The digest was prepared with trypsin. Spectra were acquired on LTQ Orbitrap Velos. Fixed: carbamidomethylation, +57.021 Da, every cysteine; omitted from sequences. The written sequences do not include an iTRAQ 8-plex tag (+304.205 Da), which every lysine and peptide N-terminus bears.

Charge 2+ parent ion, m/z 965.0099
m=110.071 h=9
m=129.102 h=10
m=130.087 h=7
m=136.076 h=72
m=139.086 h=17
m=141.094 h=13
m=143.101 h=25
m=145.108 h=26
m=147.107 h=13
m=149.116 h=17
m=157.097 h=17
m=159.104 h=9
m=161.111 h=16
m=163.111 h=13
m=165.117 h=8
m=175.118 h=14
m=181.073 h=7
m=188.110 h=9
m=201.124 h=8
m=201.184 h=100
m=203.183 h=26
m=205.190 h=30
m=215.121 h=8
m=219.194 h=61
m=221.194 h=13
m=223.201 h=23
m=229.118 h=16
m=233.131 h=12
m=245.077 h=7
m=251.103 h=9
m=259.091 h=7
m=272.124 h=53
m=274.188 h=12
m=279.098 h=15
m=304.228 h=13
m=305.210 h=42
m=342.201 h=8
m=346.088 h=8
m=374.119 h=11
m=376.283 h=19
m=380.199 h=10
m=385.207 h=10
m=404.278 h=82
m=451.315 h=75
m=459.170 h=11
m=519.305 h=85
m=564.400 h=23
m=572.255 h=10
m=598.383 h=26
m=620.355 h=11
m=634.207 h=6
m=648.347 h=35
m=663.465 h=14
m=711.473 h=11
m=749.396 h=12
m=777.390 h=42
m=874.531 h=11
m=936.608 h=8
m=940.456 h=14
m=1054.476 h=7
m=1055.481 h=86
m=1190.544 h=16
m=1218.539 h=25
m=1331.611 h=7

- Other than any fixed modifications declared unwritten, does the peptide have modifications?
  No, none to report.

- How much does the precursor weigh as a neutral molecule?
  It comes to 1928.005 Da, via (m/z − 1.00728) × 2.

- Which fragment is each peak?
  imm Y 136.08
internal DE 245.08
internal YD-CO 251.10
internal EE 259.09
internal YD 279.10
tag ion 305.21
internal DEE 374.12
a1 376.28
b1 404.28
y1 451.32
b2 519.31
y2 598.38
a3 620.36
b3 648.35
y3 711.47
a4 749.40
b4 777.39
y4 874.53
b5 940.46
b6 1055.48
a7 1190.54
b7 1218.54
b8 1331.61

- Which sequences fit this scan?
  VDEEYDYLFK (high)

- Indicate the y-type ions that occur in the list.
  y1, y2, y3 and y4.

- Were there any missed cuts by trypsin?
  Zero missed sites.